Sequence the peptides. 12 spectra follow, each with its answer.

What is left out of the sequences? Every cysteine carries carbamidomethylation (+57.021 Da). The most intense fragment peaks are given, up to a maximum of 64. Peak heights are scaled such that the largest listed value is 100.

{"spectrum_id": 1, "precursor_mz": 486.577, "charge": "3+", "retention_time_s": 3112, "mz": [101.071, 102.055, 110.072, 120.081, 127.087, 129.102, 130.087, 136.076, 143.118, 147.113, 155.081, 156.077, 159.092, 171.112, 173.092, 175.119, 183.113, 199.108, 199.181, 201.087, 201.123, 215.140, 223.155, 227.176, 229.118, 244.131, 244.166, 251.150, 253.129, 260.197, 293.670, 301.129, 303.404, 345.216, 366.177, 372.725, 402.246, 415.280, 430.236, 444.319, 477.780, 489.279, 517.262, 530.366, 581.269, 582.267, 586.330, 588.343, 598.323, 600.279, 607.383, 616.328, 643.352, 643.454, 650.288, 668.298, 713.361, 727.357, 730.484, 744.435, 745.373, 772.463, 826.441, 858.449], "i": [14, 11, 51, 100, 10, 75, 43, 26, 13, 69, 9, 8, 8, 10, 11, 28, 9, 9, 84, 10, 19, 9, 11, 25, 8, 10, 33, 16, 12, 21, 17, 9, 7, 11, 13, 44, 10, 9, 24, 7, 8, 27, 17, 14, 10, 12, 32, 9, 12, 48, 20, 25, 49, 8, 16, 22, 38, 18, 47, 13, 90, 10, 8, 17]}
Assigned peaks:
imm. E: 102.055
imm. H: 110.072
imm. F: 120.081
y1: 175.119
a2: 223.155
b2: 251.150
y6++: 293.670
y4: 402.246
y5: 489.279
b5: 581.269
y6: 586.330
y7: 643.352
b6-H2O: 650.288
b6: 668.298
Candidate: HISENSFGPSGGLR
Chance of being right: 0.99
Alternatives: n/a
Monoisotopic mass: 1456.7059 Da
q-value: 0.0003
Protein: Tyrosine-protein phosphatase non-receptor type 13 (PTPN13, Q12923)
Species: Homo sapiens
Observed mass: 1456.709 Da

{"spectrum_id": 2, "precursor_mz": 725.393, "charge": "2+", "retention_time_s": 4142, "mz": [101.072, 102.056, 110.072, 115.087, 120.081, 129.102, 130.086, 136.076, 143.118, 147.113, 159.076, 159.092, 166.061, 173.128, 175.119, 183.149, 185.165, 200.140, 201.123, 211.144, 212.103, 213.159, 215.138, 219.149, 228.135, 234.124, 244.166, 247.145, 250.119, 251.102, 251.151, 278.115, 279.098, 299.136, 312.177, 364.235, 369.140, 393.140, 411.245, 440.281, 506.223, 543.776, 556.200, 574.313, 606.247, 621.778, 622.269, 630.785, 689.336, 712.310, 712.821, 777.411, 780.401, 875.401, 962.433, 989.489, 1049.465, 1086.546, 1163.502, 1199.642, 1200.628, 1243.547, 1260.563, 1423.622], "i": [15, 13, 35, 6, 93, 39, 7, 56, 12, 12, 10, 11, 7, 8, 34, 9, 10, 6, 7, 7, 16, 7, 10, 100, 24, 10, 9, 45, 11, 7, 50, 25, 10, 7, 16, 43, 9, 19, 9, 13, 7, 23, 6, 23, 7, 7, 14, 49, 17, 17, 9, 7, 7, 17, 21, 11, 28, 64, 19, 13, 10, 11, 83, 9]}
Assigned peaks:
imm. H: 110.072
y1: 175.119
b2: 251.151
b3: 364.235
y10++: 543.776
y7: 777.411
y9: 989.489
y10: 1086.546
Candidate: LHLPPDLSDTVSR
Chance of being right: 0.90
Alternatives: n/a
Monoisotopic mass: 1448.7623 Da
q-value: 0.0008
Protein: Elongator complex protein 4 (ELP4, Q96EB1)
Species: Homo sapiens
Observed mass: 1448.771 Da

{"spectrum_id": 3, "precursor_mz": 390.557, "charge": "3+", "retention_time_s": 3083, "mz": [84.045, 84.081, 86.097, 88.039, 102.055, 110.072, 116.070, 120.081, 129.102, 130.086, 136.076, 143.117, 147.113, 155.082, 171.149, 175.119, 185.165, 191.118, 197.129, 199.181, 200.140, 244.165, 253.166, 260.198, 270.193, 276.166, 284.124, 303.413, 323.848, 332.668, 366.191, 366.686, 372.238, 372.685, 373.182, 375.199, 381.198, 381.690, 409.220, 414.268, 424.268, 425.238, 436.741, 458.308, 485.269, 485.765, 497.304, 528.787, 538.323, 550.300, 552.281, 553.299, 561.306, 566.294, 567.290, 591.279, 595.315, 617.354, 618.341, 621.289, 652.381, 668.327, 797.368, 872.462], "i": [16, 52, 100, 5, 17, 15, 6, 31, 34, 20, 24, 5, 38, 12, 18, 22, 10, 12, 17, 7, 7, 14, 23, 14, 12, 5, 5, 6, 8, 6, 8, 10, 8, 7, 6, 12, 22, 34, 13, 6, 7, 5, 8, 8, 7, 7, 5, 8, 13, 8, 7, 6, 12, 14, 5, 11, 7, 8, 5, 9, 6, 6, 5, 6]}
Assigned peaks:
imm. E-H2O: 84.045
imm. K-NH3: 84.081
imm. L/I: 86.097
imm. D: 88.039
imm. E: 102.055
y1-H2O: 129.102
y1-NH3: 130.086
y1: 147.113
b3-H2O++: 175.119
b2-NH3: 253.166
y2: 260.198
b2: 270.193
internal PGE: 284.124
b4: 424.268
y9++: 528.787
b5: 553.299
y5: 617.354
b6: 668.327
b7: 797.368
Candidate: IRPGEDELLK
Chance of being right: 0.99
Alternatives: n/a
Monoisotopic mass: 1168.6452 Da
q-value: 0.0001
Protein: Mediator of RNA polymerase II transcription subunit 12 (MED12, Q93074)
Species: Homo sapiens
Observed mass: 1168.649 Da

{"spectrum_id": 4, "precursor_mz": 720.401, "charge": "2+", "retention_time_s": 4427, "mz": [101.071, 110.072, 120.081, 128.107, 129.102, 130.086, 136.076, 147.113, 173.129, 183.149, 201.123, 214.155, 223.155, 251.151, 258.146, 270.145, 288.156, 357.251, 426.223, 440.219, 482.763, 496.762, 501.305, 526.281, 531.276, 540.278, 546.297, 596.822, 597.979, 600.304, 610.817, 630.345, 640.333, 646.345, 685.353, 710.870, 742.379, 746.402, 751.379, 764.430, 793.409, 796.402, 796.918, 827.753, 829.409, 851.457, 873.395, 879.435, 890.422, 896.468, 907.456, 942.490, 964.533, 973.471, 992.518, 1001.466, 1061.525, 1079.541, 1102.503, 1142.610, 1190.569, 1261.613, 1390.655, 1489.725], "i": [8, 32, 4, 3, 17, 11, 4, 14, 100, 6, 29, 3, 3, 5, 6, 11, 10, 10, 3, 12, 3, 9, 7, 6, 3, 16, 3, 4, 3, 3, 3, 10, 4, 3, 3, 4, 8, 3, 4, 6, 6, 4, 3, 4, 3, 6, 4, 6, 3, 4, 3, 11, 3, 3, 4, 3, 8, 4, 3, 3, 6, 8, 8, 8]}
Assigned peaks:
a1: 101.071
imm. F: 120.081
y1-H2O: 129.102
y1-NH3: 130.086
y1: 147.113
a2: 214.155
y7: 764.430
y8: 851.457
y9: 964.533
Candidate: QLSFISPPTPQPK
Chance of being right: 0.90
Alternatives: n/a
Monoisotopic mass: 1438.7820 Da
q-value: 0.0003
Protein: U4/U6 small nuclear ribonucleoprotein Prp3 (PRPF3, O43395)
Species: Homo sapiens
Observed mass: 1438.787 Da

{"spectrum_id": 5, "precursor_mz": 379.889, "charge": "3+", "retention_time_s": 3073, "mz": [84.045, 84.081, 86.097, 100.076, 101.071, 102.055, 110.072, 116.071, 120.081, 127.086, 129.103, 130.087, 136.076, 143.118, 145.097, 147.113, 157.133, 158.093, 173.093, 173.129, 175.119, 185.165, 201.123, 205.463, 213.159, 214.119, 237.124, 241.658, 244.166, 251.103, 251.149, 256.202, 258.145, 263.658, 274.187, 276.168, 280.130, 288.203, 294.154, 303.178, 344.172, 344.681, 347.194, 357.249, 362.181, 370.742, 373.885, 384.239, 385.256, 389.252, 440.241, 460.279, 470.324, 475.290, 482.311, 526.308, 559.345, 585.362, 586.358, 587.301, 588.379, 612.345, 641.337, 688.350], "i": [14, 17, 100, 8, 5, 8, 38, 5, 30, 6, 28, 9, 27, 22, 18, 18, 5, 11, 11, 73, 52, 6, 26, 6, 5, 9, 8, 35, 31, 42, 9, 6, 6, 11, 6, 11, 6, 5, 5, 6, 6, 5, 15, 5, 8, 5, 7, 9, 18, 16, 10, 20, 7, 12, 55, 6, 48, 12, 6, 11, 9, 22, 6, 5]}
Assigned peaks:
imm. L/I: 86.097
imm. H: 110.072
y1-NH3: 158.093
y1: 175.119
y4++: 263.658
y2: 276.168
parent-H2O+++: 373.885
b3: 384.239
y3: 389.252
y4: 526.308
b5: 612.345
y5: 641.337
Candidate: RNLLDHLTR
Chance of being right: 0.99
Alternatives: n/a
Monoisotopic mass: 1136.6414 Da
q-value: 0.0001
Protein: Integrator complex subunit 6 (INTS6, Q9UL03)
Species: Homo sapiens
Observed mass: 1136.645 Da

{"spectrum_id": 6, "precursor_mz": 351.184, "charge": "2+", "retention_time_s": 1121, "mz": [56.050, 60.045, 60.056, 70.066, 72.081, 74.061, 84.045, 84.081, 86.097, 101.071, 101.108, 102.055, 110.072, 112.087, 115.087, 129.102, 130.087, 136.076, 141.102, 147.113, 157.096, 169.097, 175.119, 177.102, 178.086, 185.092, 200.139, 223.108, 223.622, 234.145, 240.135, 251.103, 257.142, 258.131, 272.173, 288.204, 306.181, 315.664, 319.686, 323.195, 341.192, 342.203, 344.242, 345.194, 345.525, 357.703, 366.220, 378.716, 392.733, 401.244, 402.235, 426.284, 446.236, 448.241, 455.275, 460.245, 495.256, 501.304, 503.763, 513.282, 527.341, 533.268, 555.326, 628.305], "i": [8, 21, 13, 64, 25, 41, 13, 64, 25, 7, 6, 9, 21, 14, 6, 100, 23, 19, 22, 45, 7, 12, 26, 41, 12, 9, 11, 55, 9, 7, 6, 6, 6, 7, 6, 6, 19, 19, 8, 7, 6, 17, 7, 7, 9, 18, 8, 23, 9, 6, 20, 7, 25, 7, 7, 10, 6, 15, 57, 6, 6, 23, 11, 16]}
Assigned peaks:
imm. S: 60.045
imm. P: 70.066
imm. R-NH3: 112.087
a2: 141.102
b2: 169.097
y1: 175.119
y4++: 223.622
y5-H2O++: 258.131
y6++: 315.664
y4: 446.236
y5: 533.268
Candidate: APSPSSR
Chance of being right: 0.90
Alternatives: n/a
Monoisotopic mass: 700.3504 Da
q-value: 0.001
Protein: Serine/arginine repetitive matrix protein 2 (SRRM2, Q9UQ35)
Species: Homo sapiens
Observed mass: 700.353 Da

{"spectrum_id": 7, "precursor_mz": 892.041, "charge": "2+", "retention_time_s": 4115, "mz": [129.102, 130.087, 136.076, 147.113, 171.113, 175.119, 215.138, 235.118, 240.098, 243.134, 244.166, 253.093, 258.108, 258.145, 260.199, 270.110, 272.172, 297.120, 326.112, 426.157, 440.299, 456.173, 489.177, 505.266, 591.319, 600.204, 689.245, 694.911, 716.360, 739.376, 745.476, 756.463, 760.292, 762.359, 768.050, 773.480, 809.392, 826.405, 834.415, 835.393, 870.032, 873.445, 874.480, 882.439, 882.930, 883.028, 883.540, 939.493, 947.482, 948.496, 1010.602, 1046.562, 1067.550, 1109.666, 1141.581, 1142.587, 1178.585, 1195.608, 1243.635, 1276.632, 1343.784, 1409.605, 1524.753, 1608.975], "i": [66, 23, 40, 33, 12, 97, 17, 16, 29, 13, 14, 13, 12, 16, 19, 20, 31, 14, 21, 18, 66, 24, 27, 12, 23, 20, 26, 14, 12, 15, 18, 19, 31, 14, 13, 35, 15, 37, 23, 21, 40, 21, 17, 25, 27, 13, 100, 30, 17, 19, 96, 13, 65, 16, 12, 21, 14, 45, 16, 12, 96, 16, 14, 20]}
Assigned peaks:
b2: 171.113
y1: 175.119
b4: 440.299
b7-NH3: 756.463
b7: 773.480
parent-H2O++: 883.028
y10: 1010.602
b11: 1109.666
y13: 1343.784
b16: 1608.975
Candidate: GLLRPHVPPAAITTLAR
Chance of being right: 0.90
Alternatives: n/a
Monoisotopic mass: 1782.0628 Da
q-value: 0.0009
Protein: Dedicator of cytokinesis protein 7 (DOCK7, Q96N67)
Species: Homo sapiens
Observed mass: 1782.067 Da

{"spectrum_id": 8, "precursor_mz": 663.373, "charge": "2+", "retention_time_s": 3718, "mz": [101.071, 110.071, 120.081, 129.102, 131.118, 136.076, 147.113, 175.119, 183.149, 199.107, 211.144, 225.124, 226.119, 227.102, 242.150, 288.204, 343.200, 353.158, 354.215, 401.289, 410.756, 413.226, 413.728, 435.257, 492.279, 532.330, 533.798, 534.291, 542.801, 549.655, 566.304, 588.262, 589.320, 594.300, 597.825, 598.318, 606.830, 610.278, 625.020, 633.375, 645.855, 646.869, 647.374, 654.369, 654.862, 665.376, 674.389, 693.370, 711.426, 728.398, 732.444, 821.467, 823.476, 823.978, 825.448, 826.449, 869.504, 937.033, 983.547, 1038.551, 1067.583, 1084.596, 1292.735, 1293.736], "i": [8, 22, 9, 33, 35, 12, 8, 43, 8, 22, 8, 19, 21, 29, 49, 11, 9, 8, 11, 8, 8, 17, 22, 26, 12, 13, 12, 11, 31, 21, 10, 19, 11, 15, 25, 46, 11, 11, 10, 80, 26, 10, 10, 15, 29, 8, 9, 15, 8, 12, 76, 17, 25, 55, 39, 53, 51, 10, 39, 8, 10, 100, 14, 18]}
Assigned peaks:
imm. Q: 101.071
imm. H: 110.071
y1: 175.119
b2-NH3: 225.124
b2: 242.150
y2: 288.204
b3: 343.200
internal TNH: 353.158
y3: 401.289
y7++: 435.257
y8++: 492.279
y4: 532.330
y9-H2O++: 533.798
y9-NH3++: 534.291
y9++: 542.801
a5: 566.304
b5: 594.300
y10-H2O++: 597.825
y10-NH3++: 598.318
y10++: 606.830
y5: 633.375
parent-H2O++: 654.369
parent-NH3++: 654.862
a6: 665.376
b6: 693.370
y6: 732.444
y7: 869.504
y8: 983.547
b9: 1038.551
y9: 1084.596
Candidate: LQTNHVTMLLR
Chance of being right: 0.99
Alternatives: n/a
Monoisotopic mass: 1324.7285 Da
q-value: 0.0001
Protein: Ribosome quality control complex subunit NEMF (NEMF, O60524)
Species: Homo sapiens
Observed mass: 1324.731 Da

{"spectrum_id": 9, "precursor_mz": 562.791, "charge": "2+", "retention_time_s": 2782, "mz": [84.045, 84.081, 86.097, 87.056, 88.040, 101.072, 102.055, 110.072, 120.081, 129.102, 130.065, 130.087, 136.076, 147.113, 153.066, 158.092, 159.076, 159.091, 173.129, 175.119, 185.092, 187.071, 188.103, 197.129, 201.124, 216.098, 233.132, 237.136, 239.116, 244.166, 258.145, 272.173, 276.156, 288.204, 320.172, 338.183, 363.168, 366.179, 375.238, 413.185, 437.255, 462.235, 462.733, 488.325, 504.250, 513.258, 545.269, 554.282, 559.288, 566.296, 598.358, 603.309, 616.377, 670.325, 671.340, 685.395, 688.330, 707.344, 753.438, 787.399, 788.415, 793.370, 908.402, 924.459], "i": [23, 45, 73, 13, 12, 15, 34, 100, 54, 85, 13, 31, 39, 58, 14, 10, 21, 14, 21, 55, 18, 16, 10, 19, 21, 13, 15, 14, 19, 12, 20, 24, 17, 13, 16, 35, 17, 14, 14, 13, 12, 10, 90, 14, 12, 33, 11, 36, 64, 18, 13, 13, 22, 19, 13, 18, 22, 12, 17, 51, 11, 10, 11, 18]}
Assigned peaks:
imm. E-H2O: 84.045
imm. K-NH3: 84.081
imm. E: 102.055
imm. H: 110.072
y1-H2O: 129.102
y1-NH3: 130.087
y1: 147.113
imm. W: 159.091
a2: 173.129
b2: 201.124
internal HV: 237.136
internal TH: 239.116
y2-H2O: 258.145
y2: 276.156
b3-H2O: 320.172
b3: 338.183
internal HVE: 366.179
internal EPW: 413.185
b4: 437.255
y3: 462.235
y7++: 462.733
y8-H2O++: 504.250
y8++: 513.258
parent-NH3++: 554.282
y4: 559.288
b5: 566.296
y5-H2O: 670.325
y5: 688.330
y6: 787.399
y7: 924.459
Candidate: VTHVEPWEK
Chance of being right: 0.99
Alternatives: n/a
Monoisotopic mass: 1123.5662 Da
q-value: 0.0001
Protein: Pre-mRNA-splicing factor 38B (PRPF38B, Q5VTL8)
Species: Homo sapiens
Observed mass: 1123.567 Da

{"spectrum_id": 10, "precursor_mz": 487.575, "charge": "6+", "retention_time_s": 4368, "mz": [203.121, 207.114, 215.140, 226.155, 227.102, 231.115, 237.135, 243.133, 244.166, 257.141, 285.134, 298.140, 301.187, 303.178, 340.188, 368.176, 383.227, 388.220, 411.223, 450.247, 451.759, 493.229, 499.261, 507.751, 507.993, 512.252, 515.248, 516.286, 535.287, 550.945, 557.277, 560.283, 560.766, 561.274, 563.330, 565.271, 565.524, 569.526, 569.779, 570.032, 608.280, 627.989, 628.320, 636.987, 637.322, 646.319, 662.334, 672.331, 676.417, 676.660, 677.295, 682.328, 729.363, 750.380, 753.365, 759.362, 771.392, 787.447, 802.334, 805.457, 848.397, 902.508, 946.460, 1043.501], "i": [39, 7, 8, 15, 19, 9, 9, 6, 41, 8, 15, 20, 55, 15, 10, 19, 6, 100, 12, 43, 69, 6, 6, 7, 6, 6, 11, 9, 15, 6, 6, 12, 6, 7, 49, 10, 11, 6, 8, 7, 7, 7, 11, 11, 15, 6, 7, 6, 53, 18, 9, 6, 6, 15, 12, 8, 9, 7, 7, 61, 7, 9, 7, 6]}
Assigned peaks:
a2: 203.121
y2-H2O: 226.155
b2: 231.115
y2: 244.166
y3: 301.187
b3: 368.176
y4: 388.220
b4: 515.248
y5: 535.287
b10++: 608.280
b5: 628.320
b16+++: 636.987
b16+++ isotope: 637.322
y6-NH3: 646.319
b11++: 672.331
b6: 729.363
b19+++: 753.365
y17++: 946.460
Candidate: MVHFLTHYADKIESVHFSDQFSGPK
Chance of being right: 0.98
Alternatives: n/a
Monoisotopic mass: 2919.4014 Da
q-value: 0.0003
Protein: PAT complex subunit CCDC47 (CCDC47, Q96A33)
Species: Homo sapiens
Observed mass: 2919.406 Da

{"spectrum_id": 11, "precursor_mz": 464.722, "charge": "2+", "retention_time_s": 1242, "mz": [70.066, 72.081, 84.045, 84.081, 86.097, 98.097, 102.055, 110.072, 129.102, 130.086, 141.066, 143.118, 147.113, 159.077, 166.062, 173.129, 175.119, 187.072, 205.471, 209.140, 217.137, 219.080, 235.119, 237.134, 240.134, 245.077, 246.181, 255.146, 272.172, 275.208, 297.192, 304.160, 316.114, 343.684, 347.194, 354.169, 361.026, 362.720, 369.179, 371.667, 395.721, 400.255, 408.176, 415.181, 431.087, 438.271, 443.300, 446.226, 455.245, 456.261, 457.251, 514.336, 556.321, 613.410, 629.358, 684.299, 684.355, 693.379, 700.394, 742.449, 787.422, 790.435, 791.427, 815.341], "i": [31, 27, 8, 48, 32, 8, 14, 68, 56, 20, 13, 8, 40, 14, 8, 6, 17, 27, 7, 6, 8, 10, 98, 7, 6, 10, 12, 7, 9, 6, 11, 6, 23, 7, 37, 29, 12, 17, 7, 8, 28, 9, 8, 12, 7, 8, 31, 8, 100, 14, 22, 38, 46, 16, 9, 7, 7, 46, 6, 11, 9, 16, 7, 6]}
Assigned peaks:
imm. E-H2O: 84.045
imm. L/I: 86.097
imm. E: 102.055
imm. H: 110.072
y1: 175.119
a2: 217.137
y2: 304.160
y6++: 408.176
y5: 684.299
y6: 815.341
Candidate: IMNHEER
Chance of being right: 0.90
Alternatives: n/a
Monoisotopic mass: 927.4233 Da
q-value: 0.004
Protein: Serine/threonine-protein kinase MRCK beta (CDC42BPB, Q9Y5S2)
Species: Homo sapiens
Observed mass: 927.429 Da

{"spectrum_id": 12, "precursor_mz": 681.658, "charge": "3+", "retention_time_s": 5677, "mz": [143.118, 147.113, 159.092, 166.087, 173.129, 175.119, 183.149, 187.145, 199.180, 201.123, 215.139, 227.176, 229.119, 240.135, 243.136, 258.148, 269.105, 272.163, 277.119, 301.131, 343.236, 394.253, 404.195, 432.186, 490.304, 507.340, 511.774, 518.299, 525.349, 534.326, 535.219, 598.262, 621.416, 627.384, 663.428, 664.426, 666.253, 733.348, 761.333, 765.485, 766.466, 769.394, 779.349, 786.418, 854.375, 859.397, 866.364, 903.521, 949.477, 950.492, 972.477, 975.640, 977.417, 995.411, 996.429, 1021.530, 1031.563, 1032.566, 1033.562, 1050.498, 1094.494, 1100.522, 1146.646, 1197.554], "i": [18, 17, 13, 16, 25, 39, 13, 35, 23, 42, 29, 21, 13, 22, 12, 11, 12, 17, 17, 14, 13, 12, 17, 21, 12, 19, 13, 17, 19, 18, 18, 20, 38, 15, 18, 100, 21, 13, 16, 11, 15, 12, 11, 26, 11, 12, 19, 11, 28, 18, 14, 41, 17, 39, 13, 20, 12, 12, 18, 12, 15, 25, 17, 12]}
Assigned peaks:
a2: 173.129
b2: 201.123
b3-H2O: 240.135
b3: 258.148
internal TGL: 272.163
internal PGNY: 432.186
a5: 490.304
b5: 518.299
y4: 535.219
y5: 666.253
y6-H2O: 761.333
b8-NH3: 769.394
y6: 779.349
b8: 786.418
y7: 866.364
b9: 949.477
y8-H2O: 977.417
y8: 995.411
y9: 1094.494
Candidate: VTGLFPGNYVESIMHYTD
Chance of being right: 0.99
Alternatives: n/a
Monoisotopic mass: 2041.9455 Da
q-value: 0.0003
Protein: Abl interactor 1 (ABI1, Q8IZP0)
Species: Homo sapiens
Observed mass: 2041.952 Da

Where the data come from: The sample originates from Homo sapiens. The study examines how H3.3K27M oncohistones drive CREB5/ID1 expression to sustain stem-like states in diffuse intrinsic pontine glioma (DIPG) cells, and how CREB5 works with the chromatin remodeler BRG1. This dataset is an anti-Flag immunoprecipitation mass spectrometry experiment in DIPG cells, comparing a Flag-tagged bait with an empty vector control. Sample conditions: material: cells; extract: anti-Flag immunoprecipitation. Enzymatic digestion was performed using trypsin. Tandem mass spectra were obtained on Q Exactive HF by means of HCD fragmentation.